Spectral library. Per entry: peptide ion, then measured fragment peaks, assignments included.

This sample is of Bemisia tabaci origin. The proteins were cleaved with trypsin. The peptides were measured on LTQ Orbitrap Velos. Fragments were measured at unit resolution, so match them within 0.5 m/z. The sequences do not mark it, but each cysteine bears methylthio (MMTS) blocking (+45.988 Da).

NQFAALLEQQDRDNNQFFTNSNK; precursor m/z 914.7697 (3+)
* 390.34 -> 81 b3
* 563.28 -> 96 y5
* 645.41 -> 66 b6
* 710.41 -> 145 y6
* 741.40 -> 81 b7-17
* 743.05 -> 99 y12^2+
* 754.72 -> 106
* 755.60 -> 80
* 772.98 -> 75
* 800.35 -> 68 y13^2+
* 805.47 -> 64
* 806.40 -> 93
* 807.37 -> 163
* 808.41 -> 123
* 813.53 -> 73 b14-18^2+
* 857.40 -> 130 y7
* 864.56 -> 93 y14^2+
* 870.37 -> 65
* 871.05 -> 123
* 887.42 -> 94 b8
* 888.37 -> 63 b8 M+1
* 894.08 -> 88
* 896.51 -> 79
* 897.54 -> 182
* 903.33 -> 269
* 905.43 -> 135
* 928.56 -> 84 y15^2+
* 943.54 -> 105 b16^2+
* 984.51 -> 102
* 985.43 -> 81
* 993.05 -> 396 y16^2+
* 993.99 -> 68
* 1008.46 -> 118
* 1016.68 -> 72
* 1017.51 -> 122
* 1019.45 -> 112
* 1020.41 -> 223
* 1021.42 -> 247
* 1022.45 -> 213
* 1023.54 -> 69
* 1040.68 -> 69 y17-18^2+
* 1049.53 -> 425 y17^2+
* 1050.48 -> 105
* 1081.73 -> 84
* 1090.62 -> 181 b18^2+
* 1091.33 -> 79
* 1097.19 -> 80 y18-18^2+
* 1106.11 -> 343 y18^2+
* 1106.88 -> 114
* 1132.70 -> 102
* 1133.46 -> 155
* 1134.42 -> 77
* 1135.56 -> 78
* 1141.61 -> 428 y19^2+
* 1142.36 -> 146
* 1168.30 -> 64 y20-18^2+
* 1169.08 -> 83
* 1177.18 -> 546 y20^2+
* 1177.98 -> 185
* 1241.70 -> 170 b21^2+ or y21-18^2+
* 1242.56 -> 214
* 1250.70 -> 1000 y21^2+
* 1251.43 -> 231
* 1298.88 -> 68 b22^2+
P(correct): 99%

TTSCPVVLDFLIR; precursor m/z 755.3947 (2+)
* 254.22 -> 28
* 272.20 -> 48 b3-18
* 288.44 -> 56
* 353.40 -> 58
* 401.50 -> 43
* 421.31 -> 141
* 439.04 -> 70 b4
* 514.27 -> 28
* 536.41 -> 294 y9^2+
* 548.34 -> 155 y4
* 580.34 -> 30
* 581.24 -> 30
* 599.30 -> 51
* 610.90 -> 118 y10^2+
* 617.27 -> 63 b6-18
* 627.34 -> 31
* 633.34 -> 29
* 635.25 -> 31 b6
* 645.39 -> 133 y5-18
* 654.43 -> 64 y11^2+
* 663.41 -> 340 y5
* 664.48 -> 59 y5 M+1
* 680.45 -> 34
* 696.77 -> 47
* 698.34 -> 132
* 705.05 -> 41 y12^2+
* 706.35 -> 44 a7
* 711.58 -> 47
* 715.40 -> 31
* 716.31 -> 84 b7-18
* 720.36 -> 30
* 724.56 -> 279
* 727.40 -> 30
* 728.54 -> 32
* 730.84 -> 33
* 733.58 -> 59
* 734.34 -> 76 b7
* 736.39 -> 40
* 737.49 -> 580
* 738.38 -> 120
* 743.40 -> 48
* 746.14 -> 134 parent-18^2+
* 746.93 -> 44
* 776.46 -> 497 y6
* 777.55 -> 109 y6 M+1
* 801.40 -> 33
* 811.36 -> 80
* 817.65 -> 29
* 829.37 -> 79 b8-18
* 847.38 -> 50 b8
* 875.51 -> 292 y7
* 876.50 -> 54 y7 M+1
* 962.38 -> 54 b9
* 963.28 -> 31 b9 M+1
* 974.59 -> 85 y8
* 1019.47 -> 39
* 1071.51 -> 1000 y9
* 1072.51 -> 261 y9 M+1
* 1204.45 -> 40
* 1220.46 -> 123 y10
* 1221.48 -> 39 y10 M+1
* 1222.44 -> 33
* 1307.53 -> 298 y11
* 1308.52 -> 120 y11 M+1
P(correct): 99%

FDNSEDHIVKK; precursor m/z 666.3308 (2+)
* 257.36 -> 29
* 275.34 -> 41
* 310.48 -> 68
* 317.49 -> 127
* 318.51 -> 33
* 332.42 -> 37
* 349.40 -> 335
* 350.46 -> 90
* 361.42 -> 27
* 374.54 -> 47
* 389.40 -> 33
* 446.30 -> 46
* 462.32 -> 97
* 463.33 -> 51
* 474.28 -> 54
* 478.43 -> 26
* 480.30 -> 175
* 481.33 -> 68
* 487.47 -> 40 y4
* 502.24 -> 70
* 503.23 -> 37
* 517.91 -> 44
* 519.15 -> 52
* 520.24 -> 67
* 526.43 -> 189 y9-18^2+
* 527.27 -> 41
* 535.39 -> 646 y9^2+
* 551.33 -> 36
* 575.30 -> 33
* 584.01 -> 53
* 593.00 -> 136 b5 or y10^2+
* 594.00 -> 28
* 602.44 -> 84
* 618.12 -> 27
* 624.40 -> 346 y5
* 625.47 -> 77 y5 M+1
* 626.99 -> 83
* 630.26 -> 108
* 631.29 -> 50
* 639.40 -> 24
* 647.37 -> 105
* 648.38 -> 984
* 649.31 -> 1000
* 657.47 -> 887 parent-18^2+
* 658.33 -> 36
* 691.21 -> 26 b6-17
* 708.26 -> 111 b6
* 739.39 -> 117 y6
* 740.38 -> 27 y6 M+1
* 795.28 -> 34
* 845.21 -> 53 b7
* 868.46 -> 74 y7
* 869.47 -> 30 y7 M+1
* 955.39 -> 47 y8
* 956.34 -> 25 y8 M+1
* 958.27 -> 135 b8
* 959.37 -> 58 b8 M+1
* 1039.33 -> 27 b9-18
* 1040.25 -> 27 b9-17
* 1057.33 -> 239 b9
* 1058.31 -> 103 b9 M+1
* 1185.41 -> 120 b10
* 1186.40 -> 72 b10 M+1
* 1203.43 -> 28
P(correct): 99%

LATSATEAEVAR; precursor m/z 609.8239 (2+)
* 246.25 -> 14
* 286.33 -> 11
* 345.47 -> 34
* 355.51 -> 17
* 408.51 -> 15
* 426.47 -> 44
* 444.41 -> 40 b5
* 472.34 -> 26
* 474.42 -> 50 y4
* 499.68 -> 12
* 508.97 -> 104 y10-18^2+
* 517.85 -> 133 y10^2+
* 527.34 -> 22
* 544.37 -> 11
* 545.32 -> 95 y5 or b6
* 546.35 -> 18
* 553.36 -> 13
* 555.89 -> 18
* 578.96 -> 27
* 582.90 -> 12
* 585.31 -> 25
* 586.48 -> 14
* 587.87 -> 41
* 591.99 -> 168
* 600.94 -> 1000 parent-18^2+
* 601.90 -> 14
* 615.31 -> 34
* 616.35 -> 14
* 656.43 -> 25
* 674.35 -> 89 y6 or b7
* 675.38 -> 15
* 727.40 -> 22 b8-18
* 728.41 -> 19
* 745.34 -> 17
* 775.40 -> 214 y7
* 776.39 -> 56 y7 M+1
* 846.39 -> 69
* 847.39 -> 19
* 856.41 -> 13
* 874.39 -> 18
* 875.37 -> 11
* 933.39 -> 57 y9
* 934.40 -> 20 y9 M+1
* 955.33 -> 12
* 973.35 -> 16
* 974.31 -> 10
* 977.26 -> 11
* 1034.40 -> 60 y10
* 1035.38 -> 18 y10 M+1
P(correct): 90%